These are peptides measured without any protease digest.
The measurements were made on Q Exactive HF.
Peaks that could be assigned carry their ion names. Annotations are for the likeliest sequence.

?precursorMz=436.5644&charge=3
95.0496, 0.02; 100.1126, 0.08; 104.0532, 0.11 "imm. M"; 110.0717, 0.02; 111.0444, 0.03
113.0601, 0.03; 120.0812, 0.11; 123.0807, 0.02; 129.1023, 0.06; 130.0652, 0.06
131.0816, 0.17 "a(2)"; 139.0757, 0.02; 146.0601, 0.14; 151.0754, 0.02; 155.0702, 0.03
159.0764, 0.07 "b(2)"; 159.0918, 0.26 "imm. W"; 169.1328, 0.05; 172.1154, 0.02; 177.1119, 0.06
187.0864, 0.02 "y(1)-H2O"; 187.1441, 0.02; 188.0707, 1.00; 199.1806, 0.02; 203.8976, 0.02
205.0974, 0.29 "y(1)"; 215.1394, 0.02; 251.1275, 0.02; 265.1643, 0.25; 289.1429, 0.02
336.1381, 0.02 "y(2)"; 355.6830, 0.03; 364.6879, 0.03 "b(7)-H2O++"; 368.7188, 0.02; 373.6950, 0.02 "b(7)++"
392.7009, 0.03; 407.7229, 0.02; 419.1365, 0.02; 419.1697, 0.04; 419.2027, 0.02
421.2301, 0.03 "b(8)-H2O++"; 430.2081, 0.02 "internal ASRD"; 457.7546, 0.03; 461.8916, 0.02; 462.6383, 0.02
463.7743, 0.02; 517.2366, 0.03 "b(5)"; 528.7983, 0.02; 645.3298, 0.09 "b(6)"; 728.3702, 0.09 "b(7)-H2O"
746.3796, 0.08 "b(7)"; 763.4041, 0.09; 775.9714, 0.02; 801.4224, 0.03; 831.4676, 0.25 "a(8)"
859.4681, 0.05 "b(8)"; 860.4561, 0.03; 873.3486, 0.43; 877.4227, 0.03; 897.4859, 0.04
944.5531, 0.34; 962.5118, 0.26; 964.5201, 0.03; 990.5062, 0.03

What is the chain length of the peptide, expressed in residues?
Residues: 11.

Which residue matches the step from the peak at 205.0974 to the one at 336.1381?
The spacing comes out at 131.0407. That corresponds to methionine (M), residue mass 131.0405.

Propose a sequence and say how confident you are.
#1 SASRDKTIIMW 0.99